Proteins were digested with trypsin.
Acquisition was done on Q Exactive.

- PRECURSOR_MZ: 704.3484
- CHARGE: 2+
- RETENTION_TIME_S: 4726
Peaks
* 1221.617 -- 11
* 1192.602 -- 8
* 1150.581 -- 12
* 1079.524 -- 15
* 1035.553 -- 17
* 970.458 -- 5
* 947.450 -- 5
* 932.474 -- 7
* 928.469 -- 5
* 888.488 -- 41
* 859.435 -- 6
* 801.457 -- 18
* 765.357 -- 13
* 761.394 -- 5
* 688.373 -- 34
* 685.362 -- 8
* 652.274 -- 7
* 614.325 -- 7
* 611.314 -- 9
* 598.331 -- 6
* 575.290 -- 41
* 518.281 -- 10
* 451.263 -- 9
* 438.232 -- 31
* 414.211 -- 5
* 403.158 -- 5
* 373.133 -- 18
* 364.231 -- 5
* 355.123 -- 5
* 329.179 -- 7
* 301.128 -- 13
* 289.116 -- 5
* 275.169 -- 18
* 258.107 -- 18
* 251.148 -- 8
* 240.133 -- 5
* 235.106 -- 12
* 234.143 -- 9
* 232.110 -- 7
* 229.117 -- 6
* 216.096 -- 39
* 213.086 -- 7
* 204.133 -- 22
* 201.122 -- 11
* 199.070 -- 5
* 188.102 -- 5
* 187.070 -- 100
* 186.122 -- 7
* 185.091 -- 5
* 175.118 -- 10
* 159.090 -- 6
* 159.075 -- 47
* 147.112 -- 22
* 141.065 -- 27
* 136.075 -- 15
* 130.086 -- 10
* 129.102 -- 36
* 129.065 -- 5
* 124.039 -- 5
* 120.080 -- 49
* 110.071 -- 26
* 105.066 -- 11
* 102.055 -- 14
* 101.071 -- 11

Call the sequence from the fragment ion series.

Charge 2+ and m/z 704.3484 put the neutral mass of the precursor at 1406.682 Da.

With water plus a proton (19.018) as the starting point, the y ladder from the C-terminus reads:
y1 147.112: +128.094 = K
y2 204.133: +57.021 = G
y3 275.169: +71.036 = A
y4 438.232: +163.063 = Y
y5 575.290: +137.058 = H
y6 688.373: +113.083 = L/I
y7 801.457: +113.084 = L/I
y8 888.488: +87.031 = S
y9 1035.553: +147.065 = F
y10 1150.581: +115.028 = D
y11 1221.617: +71.036 = A
What is left from the last y ion to MH+: 186.07 = a gap, perhaps W, or A + D, or E + G

b ions: N-terminus first, starting mass one proton (1.007):
b(n) 187.070: +186.063 = a gap, perhaps W, or A + D, or E + G
b(n) 258.107: +71.037 = A
b(n) 373.133: +115.026 = D
b(n) 970.458: +597.325 = an unassigned stretch

Sequence with mass gaps: [186.063 Da]ADFSLLHYAGK. L = Leu or Ile.

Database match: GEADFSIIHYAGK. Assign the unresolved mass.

GE accounts for the 186.063 gap (calc. 186.064).
Calculated mass 1406.683 Da; observed 1406.682 Da.

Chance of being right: 0.99
Annotated peaks: {"int(AG-CO)": 101.07, "imm E": 102.06, "imm H": 110.07, "imm F": 120.08, "int(AG)": 129.07, "y1-H2O": 129.10, "y1-NH3": 130.09, "imm Y": 136.08, "y1": 147.11, "a2": 159.08, "y2-H2O": 186.12, "b2": 187.07, "int(SI)": 201.12, "y2": 204.13, "int(FS)": 235.11, "int(IH)": 251.15, "b3": 258.11, "y3": 275.17, "int(HY)": 301.13, "b4-H2O": 355.12, "int(IIH)": 364.23, "b4": 373.13, "int(IHY)": 414.21, "y4": 438.23, "int(SIIH)": 451.26, "y9^2": 518.28, "y5": 575.29, "y11^2": 611.31, "y6": 688.37, "y7": 801.46, "y8": 888.49, "b9": 970.46, "y9": 1035.55, "y10": 1150.58, "y11": 1221.62}